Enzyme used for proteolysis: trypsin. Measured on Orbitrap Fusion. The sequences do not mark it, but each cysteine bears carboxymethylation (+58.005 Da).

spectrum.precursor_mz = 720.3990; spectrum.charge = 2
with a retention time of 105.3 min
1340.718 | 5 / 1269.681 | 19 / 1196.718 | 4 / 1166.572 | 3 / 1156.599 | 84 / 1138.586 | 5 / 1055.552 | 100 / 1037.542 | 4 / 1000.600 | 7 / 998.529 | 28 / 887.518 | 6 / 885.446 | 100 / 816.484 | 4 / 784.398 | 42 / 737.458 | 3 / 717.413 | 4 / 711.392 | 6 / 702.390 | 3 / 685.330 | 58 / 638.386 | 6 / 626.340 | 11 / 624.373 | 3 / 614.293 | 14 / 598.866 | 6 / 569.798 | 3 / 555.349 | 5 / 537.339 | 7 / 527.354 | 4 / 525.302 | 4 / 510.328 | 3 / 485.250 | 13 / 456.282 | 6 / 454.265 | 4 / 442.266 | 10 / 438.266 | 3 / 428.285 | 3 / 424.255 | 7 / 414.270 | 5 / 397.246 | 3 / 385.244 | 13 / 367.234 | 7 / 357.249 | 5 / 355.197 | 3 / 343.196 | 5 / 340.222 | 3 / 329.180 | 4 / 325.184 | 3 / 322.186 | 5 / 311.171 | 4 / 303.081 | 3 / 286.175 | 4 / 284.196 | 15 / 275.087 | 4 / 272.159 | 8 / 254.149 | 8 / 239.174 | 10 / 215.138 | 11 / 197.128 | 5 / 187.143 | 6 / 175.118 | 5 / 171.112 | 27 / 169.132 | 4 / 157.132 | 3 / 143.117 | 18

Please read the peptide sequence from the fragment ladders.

The neutral mass calculated from the precursor m/z 720.3990 and charge 2+ is 1438.783 Da.

y ions read from the C-terminal end; the starting point is water plus a proton (19.018):
y1 175.118: +156.100 = R
y2 322.186: +147.068 = F
y3 485.250: +163.064 = Y
y4 614.293: +129.043 = E
y5 685.330: +71.037 = A
y6 784.398: +99.068 = V
y7 885.446: +101.048 = T
y8 998.529: +113.083 = L/I
y9 1055.552: +57.023 = G
y10 1156.599: +101.047 = T
y11 1269.681: +113.082 = L/I
y12 1340.718: +71.037 = A
Taking the last y ion from MH+ leaves 99.07 = V

b ladder from the N-terminus, baseline proton = 1.007:
b2 171.112: +170.105 = possibly A + V, or G + L/I (order not shown)
b3 284.196: +113.084 = L/I
b4 385.244: +101.048 = T
b5 442.266: +57.022 = G
b6 555.349: +113.083 = L/I

The peptide that matches is VALTGLTVAEYFR, with a calculated mass of 1438.782 Da. The steps do not tell L from I, so the letters chosen there are not shown by the ladders.

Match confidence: near certain
Ion assignments: y7+ (885.45), y9+ (1055.55), y10+ (1156.60), y5+ (685.33), y6+ (784.40), y8+ (998.53), b2+ (171.11), y11+ (1269.68), a2+ (143.12), b3+ (284.20), y4+ (614.29), y3+ (485.25), b4+ (385.24), internal-LT (215.14), y11-H2O++ (626.34), b5+ (442.27), internal-LTG (272.16), internal-LTG-H2O (254.15), b5-H2O+ (424.26), b6-H2O+ (537.34), b4-H2O+ (367.23), parent-H2O++ (711.39), b7-H2O+ (638.39), internal-LT-CO (187.14), internal-LT-H2O (197.13), b6+ (555.35), a4+ (357.25), y1+ (175.12), y2+ (322.19), y12+ (1340.72), internal-ALTG (343.20), y10-H2O+ (1138.59), a5+ (414.27), a6+ (527.35), y9-H2O+ (1037.54), internal-ALT (286.18), y10-H2O++ (569.80), b8-H2O+ (737.46)